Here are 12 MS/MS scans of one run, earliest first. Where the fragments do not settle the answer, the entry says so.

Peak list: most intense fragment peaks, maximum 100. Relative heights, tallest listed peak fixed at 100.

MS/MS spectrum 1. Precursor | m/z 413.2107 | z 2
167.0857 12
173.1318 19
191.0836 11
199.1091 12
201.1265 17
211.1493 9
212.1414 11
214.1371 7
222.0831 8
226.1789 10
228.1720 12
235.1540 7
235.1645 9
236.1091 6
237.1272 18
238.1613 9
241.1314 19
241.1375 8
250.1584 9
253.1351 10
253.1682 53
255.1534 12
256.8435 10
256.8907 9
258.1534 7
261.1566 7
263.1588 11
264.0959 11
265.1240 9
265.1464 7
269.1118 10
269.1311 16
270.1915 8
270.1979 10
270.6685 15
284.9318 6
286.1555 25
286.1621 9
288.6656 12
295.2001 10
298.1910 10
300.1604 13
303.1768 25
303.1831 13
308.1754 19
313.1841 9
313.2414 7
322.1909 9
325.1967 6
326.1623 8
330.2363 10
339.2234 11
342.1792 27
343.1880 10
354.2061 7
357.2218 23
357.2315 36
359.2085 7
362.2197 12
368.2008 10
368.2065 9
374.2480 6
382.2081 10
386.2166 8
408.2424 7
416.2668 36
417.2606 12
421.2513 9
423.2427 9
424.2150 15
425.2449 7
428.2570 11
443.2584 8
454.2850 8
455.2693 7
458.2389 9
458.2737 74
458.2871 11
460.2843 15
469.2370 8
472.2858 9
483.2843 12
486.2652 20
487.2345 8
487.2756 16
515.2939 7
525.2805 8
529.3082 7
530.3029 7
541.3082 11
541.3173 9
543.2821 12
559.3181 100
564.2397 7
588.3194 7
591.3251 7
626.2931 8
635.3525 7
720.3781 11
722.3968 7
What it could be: unidentified

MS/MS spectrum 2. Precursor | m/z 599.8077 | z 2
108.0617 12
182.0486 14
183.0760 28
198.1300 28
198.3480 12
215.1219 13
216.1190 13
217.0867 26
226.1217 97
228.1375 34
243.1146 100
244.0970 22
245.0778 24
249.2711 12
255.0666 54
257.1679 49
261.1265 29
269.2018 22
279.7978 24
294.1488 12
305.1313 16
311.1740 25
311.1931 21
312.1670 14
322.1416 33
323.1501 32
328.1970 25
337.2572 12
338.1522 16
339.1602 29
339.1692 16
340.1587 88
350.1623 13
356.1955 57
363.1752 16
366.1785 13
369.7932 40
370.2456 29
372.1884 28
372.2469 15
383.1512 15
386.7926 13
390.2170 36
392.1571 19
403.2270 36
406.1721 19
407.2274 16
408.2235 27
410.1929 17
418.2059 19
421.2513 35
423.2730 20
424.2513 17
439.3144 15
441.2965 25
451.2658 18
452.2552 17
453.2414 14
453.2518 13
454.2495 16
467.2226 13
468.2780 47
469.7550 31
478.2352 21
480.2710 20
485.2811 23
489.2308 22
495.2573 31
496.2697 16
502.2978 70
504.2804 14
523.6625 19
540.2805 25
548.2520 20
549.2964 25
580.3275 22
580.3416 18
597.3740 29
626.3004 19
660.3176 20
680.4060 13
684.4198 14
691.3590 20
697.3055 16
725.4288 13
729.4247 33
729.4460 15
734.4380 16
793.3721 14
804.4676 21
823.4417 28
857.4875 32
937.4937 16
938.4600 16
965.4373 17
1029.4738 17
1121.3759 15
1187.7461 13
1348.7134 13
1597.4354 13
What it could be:
#1 DEPQNLIKQN, leaning, 75%
Marked peaks: {"244.10": "y2-NH3", "245.08": "b2", "372.19": "y3-NH3", "469.76": "b8^2", "485.28": "y4-NH3", "502.30": "y4", "697.31": "b6", "729.42": "y6", "793.37": "b7-NH3", "857.49": "y7"}

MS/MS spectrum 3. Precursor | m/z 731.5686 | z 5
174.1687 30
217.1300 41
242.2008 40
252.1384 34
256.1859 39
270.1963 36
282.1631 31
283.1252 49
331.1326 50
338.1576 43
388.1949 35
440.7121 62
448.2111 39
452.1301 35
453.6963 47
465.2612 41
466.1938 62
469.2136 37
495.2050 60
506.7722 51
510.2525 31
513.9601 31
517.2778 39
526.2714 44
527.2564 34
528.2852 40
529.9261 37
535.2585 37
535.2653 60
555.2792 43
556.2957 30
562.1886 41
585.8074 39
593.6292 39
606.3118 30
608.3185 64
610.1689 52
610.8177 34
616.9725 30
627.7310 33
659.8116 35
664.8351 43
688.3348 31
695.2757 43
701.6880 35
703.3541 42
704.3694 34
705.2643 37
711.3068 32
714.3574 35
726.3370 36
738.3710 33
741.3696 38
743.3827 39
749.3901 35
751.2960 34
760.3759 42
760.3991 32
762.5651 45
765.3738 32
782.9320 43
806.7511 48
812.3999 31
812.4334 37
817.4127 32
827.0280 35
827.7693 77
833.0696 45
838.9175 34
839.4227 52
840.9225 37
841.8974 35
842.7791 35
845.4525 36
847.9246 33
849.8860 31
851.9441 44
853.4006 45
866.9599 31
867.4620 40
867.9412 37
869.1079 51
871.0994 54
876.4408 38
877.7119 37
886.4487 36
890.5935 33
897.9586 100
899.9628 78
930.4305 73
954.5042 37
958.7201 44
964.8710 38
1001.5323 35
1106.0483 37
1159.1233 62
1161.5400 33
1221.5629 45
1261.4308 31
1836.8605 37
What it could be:
#1 FSRGSPAGM[+15.9949]SVQPKNWLPGPC[+45.9877]YRQQRVSKTKT, tentative, 60%
Marked peaks: {"535.27": "b5", "659.81": "b13^2", "703.35": "b7", "760.38": "b8", "812.40": "y13-NH3^2", "840.92": "y14-NH3^2", "897.96": "y15^2", "954.50": "y16^2", "1221.56": "b12"}

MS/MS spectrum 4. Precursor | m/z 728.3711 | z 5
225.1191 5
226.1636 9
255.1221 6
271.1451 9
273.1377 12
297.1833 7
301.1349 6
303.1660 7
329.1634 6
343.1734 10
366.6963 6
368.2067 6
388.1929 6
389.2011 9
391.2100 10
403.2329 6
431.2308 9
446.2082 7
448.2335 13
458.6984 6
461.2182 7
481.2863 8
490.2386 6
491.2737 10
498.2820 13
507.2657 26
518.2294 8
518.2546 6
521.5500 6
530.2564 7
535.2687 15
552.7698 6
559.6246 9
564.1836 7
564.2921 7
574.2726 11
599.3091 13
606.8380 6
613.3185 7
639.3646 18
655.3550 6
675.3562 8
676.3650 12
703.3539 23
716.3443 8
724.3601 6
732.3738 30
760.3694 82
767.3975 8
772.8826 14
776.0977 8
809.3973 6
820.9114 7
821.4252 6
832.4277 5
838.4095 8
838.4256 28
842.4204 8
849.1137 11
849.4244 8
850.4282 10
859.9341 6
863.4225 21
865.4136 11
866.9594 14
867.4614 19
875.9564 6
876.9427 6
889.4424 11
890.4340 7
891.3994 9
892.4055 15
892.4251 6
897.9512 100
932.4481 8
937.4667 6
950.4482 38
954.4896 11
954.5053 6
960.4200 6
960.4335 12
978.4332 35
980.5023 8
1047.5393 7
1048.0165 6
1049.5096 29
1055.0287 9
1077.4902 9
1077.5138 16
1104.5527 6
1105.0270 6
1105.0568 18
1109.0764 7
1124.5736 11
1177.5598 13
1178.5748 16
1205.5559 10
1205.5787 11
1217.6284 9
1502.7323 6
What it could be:
#1 FSRGSPAGMSVQPKNWLPGPC[+45.9877]YRQQRVSKTKT, fairly confident, 90%
Marked peaks: {"343.17": "b7-H2O^2", "388.19": "int. SRGS", "391.21": "b3", "446.21": "b9^2", "448.23": "b4", "507.27": "a5", "518.23": "b5-NH3", "530.26": "b11-H2O^2", "535.27": "b5", "675.36": "a7", "703.35": "b7", "732.37": "a8", "760.37": "b8", "772.88": "b15^2", "820.91": "y13^2", "849.42": "y14^2", "889.44": "y15-NH3^2", "891.40": "b9", "897.95": "y15^2", "950.45": "a10", "954.51": "y16^2", "960.43": "b10-H2O", "978.43": "b10", "1047.54": "y17^2", "1048.02": "b20^2", "1049.51": "a11", "1077.51": "b11", "1104.55": "y18^2", "1205.58": "b12"}

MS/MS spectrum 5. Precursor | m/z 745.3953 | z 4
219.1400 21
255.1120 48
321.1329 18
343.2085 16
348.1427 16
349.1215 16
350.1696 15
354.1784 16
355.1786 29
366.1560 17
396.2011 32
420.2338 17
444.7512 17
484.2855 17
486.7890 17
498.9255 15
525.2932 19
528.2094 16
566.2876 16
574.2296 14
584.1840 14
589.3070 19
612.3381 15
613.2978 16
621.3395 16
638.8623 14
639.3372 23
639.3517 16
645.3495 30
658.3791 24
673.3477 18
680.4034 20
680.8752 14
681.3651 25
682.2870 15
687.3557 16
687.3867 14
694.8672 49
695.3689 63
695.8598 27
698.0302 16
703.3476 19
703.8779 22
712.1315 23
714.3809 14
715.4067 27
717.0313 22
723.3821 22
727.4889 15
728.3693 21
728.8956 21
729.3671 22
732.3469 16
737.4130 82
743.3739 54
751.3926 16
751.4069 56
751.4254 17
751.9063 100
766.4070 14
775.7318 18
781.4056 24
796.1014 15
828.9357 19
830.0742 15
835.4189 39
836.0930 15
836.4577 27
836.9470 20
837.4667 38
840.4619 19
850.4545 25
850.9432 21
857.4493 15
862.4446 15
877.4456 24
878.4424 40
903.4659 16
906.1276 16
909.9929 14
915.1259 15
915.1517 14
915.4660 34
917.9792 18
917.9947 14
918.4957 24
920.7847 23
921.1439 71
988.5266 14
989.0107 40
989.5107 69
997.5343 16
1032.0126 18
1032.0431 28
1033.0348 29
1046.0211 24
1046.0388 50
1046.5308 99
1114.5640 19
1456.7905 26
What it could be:
#1 DRVITTSTRTWALPTYNNHLYKQIS, fairly confident, 90%
Mass error: +3.7 ppm
Stretches of unproven order: D1-I4, T5-A12, P14-T15, Y16-N17, L20-Y21, K22-S25
Marked peaks: {"255.11": "b2-NH3", "343.21": "a3", "354.18": "b3-NH3", "444.75": "y7^2", "484.29": "b4", "694.87": "b12^2", "695.37": "b12^2 iso1", "743.37": "b19^3", "751.41": "b13^2", "751.43": "y6", "751.91": "b13^2 iso1", "835.42": "b21^3", "850.45": "b15^2", "857.45": "b8-NH3", "915.47": "y15-H2O^2", "989.01": "b17^2", "989.51": "b17^2 iso1", "1046.04": "b18^2", "1114.56": "b19^2"}

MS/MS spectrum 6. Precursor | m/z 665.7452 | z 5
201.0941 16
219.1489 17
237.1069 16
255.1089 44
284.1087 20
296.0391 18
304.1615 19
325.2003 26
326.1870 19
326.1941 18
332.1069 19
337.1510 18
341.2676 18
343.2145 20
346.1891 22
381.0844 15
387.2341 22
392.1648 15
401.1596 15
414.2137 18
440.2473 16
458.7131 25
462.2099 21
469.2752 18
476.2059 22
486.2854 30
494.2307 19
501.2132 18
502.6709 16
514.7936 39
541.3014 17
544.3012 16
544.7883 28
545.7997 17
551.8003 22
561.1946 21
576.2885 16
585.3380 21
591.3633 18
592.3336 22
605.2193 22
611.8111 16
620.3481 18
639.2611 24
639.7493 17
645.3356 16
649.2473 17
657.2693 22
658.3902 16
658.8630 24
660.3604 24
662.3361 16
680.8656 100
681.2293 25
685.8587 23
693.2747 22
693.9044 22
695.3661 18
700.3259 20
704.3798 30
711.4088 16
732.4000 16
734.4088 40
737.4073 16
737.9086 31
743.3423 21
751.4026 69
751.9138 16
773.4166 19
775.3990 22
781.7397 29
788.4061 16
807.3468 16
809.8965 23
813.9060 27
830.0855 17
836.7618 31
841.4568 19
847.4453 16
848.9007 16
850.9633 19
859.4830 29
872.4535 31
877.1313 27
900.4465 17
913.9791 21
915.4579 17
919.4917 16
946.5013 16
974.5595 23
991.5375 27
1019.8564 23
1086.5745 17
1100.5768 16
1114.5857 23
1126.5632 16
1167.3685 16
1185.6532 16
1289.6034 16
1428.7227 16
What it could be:
#1 DRVITTSTRTWALPTYNNHLYKQISSAST, tentative, 50%
Marked peaks: {"255.11": "b2-NH3", "343.21": "a3", "576.29": "y15^3", "585.34": "b5", "662.34": "prec-NH3^5", "685.86": "b12-H2O^2", "751.40": "b13^2", "773.42": "b7", "841.46": "b15-H2O^2", "1114.59": "b19^2"}

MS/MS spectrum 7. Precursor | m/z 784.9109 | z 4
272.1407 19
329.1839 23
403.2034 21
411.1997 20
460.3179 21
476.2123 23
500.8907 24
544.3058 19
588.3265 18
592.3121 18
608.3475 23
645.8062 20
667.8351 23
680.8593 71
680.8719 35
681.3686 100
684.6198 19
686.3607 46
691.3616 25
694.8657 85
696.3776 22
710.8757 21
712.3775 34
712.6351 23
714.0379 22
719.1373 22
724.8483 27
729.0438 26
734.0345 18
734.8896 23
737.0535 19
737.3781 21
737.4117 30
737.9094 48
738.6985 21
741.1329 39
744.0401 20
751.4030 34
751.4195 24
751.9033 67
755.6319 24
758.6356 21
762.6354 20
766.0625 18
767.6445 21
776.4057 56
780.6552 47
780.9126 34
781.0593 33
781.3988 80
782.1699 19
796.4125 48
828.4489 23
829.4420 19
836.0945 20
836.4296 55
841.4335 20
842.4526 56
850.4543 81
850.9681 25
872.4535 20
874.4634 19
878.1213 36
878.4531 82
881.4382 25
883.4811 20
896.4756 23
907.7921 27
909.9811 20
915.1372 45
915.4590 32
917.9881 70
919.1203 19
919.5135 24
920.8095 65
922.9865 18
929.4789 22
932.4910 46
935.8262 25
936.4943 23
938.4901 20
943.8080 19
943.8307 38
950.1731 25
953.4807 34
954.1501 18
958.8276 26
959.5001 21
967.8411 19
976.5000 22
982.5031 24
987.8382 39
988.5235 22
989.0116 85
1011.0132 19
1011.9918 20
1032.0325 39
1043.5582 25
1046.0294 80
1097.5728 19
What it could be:
#1 DRVITTSTRTWALPTYNNHLYKQISSA, fairly confident, 90%
Mass error: +1.4 ppm
Stretches of unproven order: D1-R2, V3-T8, R9-A12, P14-T15, Y16-N17, H19-L20, Y21-K22, I24-A27
Marked peaks: {"272.14": "b2", "476.21": "int. PTYN", "686.36": "b12-NH3^2", "694.87": "b12^2", "751.40": "b13^2", "780.66": "prec-NH3^4", "780.91": "prec-NH3^4 iso1", "781.06": "b20^3", "781.40": "b20^3 iso1", "796.41": "y7", "850.45": "b15^2", "874.46": "b8", "878.12": "b22^3", "878.45": "b22^3 iso1", "920.81": "b23^3", "922.99": "b16-H2O^2", "989.01": "b17^2", "1046.03": "b18^2"}

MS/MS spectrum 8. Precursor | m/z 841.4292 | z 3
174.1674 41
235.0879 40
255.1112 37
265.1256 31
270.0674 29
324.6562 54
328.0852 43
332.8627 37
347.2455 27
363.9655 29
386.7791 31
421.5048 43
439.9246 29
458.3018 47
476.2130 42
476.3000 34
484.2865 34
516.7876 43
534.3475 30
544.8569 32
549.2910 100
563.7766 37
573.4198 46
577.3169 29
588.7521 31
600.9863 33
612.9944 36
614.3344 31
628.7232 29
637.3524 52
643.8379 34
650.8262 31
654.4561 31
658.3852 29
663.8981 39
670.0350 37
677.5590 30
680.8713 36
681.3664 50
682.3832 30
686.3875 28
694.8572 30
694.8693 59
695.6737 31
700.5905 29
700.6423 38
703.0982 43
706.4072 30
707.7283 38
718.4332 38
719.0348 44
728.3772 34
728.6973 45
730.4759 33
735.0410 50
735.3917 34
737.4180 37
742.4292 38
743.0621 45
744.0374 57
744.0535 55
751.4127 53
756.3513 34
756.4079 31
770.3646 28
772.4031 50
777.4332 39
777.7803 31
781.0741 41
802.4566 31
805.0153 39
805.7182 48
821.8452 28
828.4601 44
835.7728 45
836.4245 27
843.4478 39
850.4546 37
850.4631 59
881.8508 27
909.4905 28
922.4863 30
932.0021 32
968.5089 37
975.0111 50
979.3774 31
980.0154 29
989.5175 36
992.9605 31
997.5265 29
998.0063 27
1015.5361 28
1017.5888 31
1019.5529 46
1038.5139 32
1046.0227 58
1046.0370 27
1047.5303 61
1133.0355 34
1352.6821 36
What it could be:
#1 DRVITTSTRTWALPTYNNHLY, fairly confident, 90%
Mass error: -2.2 ppm
Stretches of unproven order: D1-I4, S7-A12, P14-T15, H19-Y21
Marked peaks: {"255.11": "b2-NH3", "265.13": "y4-NH3^2", "484.29": "b4", "686.39": "b6", "694.87": "b12^2", "751.41": "b13^2", "850.46": "b15^2", "932.00": "b16^2", "980.02": "b17-H2O^2", "1046.04": "b18^2"}

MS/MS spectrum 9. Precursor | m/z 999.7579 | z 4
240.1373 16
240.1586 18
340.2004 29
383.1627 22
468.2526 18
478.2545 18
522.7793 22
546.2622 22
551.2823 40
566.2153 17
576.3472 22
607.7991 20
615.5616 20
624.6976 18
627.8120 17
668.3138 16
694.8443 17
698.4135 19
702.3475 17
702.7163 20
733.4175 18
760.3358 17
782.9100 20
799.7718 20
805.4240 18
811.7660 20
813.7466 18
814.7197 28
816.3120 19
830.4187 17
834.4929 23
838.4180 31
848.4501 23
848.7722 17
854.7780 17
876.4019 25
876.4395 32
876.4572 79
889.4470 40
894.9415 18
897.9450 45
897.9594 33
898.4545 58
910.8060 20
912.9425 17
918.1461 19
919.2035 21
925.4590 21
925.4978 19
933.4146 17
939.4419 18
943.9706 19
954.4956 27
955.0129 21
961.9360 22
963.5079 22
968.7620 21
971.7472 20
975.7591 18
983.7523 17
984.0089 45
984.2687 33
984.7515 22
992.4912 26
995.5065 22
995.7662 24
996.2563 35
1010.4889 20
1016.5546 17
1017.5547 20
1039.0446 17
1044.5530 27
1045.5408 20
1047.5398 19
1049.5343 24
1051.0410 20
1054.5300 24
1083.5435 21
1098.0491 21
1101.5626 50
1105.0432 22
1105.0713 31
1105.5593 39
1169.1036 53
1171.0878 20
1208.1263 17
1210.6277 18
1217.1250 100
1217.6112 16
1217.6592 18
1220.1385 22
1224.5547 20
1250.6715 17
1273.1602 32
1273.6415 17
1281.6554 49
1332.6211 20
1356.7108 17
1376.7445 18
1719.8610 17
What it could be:
#1 DLLFSRGSPAGM[+15.9949]SVQ[+0.9840]PKNWLPGPC[+45.9877]YRQQRVSKTKT, tentative, 40%
#2 DLLFSRGSPAGM[+15.9949]SVQPKN[+0.9840]WLPGPC[+45.9877]YRQQRVSKTKT, doubtful, 35%
#3 DLLFSRGSPAGM[+15.9949]SVQPKNWLPGPC[+45.9877]YRQQRVSKTKT at M+1, doubtful, 10%
Marked peaks, assuming the first: {"340.20": "int. PKN", "478.25": "b9-H2O^2", "522.78": "b10^2", "551.28": "b11^2", "668.31": "b13^2", "811.77": "y20^3", "854.78": "y21^3", "876.46": "b8", "889.45": "y15-NH3^2", "894.94": "b17^2", "897.96": "y15^2", "898.45": "y15^2 iso1", "954.50": "y16^2", "983.75": "prec-CH4SO^4", "984.01": "prec-CH4SO^4 iso1", "995.51": "prec-NH3^4", "995.77": "prec-NH3^4 iso1", "1016.55": "a10", "1017.55": "a10 iso1", "1039.04": "y17-NH3^2", "1044.55": "b10", "1047.54": "y17^2", "1083.54": "b11-H2O", "1101.56": "b11", "1208.13": "y20-H2O^2", "1217.13": "y20^2", "1273.16": "y21-NH3^2", "1281.66": "y21^2"}

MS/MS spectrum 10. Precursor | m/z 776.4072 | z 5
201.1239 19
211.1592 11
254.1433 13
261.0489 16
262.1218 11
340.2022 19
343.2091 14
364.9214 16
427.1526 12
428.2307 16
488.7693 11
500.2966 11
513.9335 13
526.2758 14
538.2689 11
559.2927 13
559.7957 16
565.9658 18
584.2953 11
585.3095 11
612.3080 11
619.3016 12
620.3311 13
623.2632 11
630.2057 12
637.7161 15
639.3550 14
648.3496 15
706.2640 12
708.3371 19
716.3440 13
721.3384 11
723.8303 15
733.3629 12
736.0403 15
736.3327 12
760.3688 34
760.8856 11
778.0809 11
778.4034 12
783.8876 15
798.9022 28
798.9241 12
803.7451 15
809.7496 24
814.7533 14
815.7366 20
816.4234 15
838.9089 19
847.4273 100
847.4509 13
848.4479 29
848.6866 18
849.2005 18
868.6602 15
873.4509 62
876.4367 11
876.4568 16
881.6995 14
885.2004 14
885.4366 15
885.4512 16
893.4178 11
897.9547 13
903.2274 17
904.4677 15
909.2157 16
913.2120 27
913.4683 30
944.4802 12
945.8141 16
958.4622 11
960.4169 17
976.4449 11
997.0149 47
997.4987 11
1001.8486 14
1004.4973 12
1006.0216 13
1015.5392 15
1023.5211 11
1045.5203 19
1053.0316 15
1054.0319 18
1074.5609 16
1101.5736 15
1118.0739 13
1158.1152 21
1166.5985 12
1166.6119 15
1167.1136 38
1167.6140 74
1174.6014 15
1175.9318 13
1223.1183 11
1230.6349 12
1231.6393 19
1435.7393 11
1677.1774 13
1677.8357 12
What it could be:
#1 DLLFSRGSPAGMSVQPKNWLPGPC[+45.9877]YRQQRVSKTK, fairly confident, 90%
Marked peaks: {"201.12": "a2", "343.21": "int. RVS", "513.93": "y12^3", "526.28": "int. PKNW", "778.08": "y19^3", "798.90": "y13^2", "838.91": "y14-NH3^2", "847.43": "y14^2", "876.46": "b8", "997.01": "y16^2", "1045.52": "y17-NH3^2", "1054.03": "y17^2", "1101.57": "b11", "1118.07": "y18^2", "1158.12": "y19-NH3^2", "1166.61": "y19^2", "1167.11": "y19^2 iso1", "1167.61": "y19^2 iso2", "1230.63": "y20^2"}

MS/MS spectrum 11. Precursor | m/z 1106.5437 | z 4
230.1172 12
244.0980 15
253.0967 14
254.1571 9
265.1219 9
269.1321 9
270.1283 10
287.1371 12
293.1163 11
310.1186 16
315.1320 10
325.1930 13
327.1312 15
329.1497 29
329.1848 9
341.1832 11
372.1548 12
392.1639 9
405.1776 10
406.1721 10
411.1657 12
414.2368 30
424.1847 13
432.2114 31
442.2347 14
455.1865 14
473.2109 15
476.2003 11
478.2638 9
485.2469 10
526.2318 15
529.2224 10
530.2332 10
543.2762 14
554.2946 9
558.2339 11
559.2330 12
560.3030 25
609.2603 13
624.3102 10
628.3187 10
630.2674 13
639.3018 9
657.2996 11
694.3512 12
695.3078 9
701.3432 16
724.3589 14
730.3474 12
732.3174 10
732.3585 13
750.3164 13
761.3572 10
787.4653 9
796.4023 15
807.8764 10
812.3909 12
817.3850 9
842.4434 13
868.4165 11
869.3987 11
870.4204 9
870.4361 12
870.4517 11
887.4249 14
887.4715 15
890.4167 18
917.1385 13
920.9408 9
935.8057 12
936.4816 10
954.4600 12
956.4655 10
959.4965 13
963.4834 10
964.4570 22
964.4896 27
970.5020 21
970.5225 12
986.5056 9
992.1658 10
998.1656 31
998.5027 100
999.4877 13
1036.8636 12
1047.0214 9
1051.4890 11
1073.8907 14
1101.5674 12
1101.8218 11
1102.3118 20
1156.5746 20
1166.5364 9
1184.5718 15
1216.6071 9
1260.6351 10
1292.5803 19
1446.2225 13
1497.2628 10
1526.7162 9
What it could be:
#1 DNGNFRLFLEQIHVLENSLVLKFHTVRDEEC[+45.9877]SELSM[+15.9949]V, tentative, 55%
Marked peaks: {"265.12": "y2", "724.36": "b12^2", "817.39": "b7", "842.44": "b14^2", "963.48": "b16^2", "964.46": "b8"}

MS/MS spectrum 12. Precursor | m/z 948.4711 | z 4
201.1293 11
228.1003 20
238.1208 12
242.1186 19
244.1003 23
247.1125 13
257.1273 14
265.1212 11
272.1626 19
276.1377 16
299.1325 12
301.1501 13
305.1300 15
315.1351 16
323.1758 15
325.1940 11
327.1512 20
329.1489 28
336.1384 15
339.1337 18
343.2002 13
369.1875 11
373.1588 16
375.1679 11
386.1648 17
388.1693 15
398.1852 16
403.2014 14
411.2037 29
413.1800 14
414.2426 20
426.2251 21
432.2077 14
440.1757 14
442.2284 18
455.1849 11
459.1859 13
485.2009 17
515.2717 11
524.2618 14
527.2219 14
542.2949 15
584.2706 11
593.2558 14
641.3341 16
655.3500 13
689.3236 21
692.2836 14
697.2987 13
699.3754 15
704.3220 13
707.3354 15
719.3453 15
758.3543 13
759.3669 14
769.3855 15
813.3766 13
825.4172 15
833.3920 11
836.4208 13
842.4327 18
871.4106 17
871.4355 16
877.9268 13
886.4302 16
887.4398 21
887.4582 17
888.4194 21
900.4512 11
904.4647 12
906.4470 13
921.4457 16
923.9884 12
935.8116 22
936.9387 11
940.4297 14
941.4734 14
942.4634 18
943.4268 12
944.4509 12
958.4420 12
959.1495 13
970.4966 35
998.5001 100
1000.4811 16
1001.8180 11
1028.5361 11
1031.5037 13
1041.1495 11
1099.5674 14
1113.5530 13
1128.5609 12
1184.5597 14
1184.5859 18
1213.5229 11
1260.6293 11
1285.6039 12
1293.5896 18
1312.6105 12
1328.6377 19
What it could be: unknown

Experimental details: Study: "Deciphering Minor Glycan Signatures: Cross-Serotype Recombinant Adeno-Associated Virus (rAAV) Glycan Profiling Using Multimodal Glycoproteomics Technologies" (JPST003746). The study profiles minor glycan signatures in recombinant adeno-associated virus preparations across serotypes using lectin microarrays and LC-MS/MS glycoproteomics. Runs compare Urtica dioica lectin (UDA) single-step protein-level enrichment with UDA protein/glycopeptide dual enrichment around Asp-N digestion, on vectors of different serotypes including empty capsids. rAAV preparations enriched with Urtica dioica lectin at protein level, optionally Asp-N digested and glycopeptides re-enriched with UDA; LC-MS/MS on timsTOF fleX for glycopeptide identification. Experimental condition: organism: adeno-associated virus (recombinant vector); material: purified recombinant AAV vector preparation. Proteins were digested with Asp-N. Instrument: timsTOF fleX MALDI-2.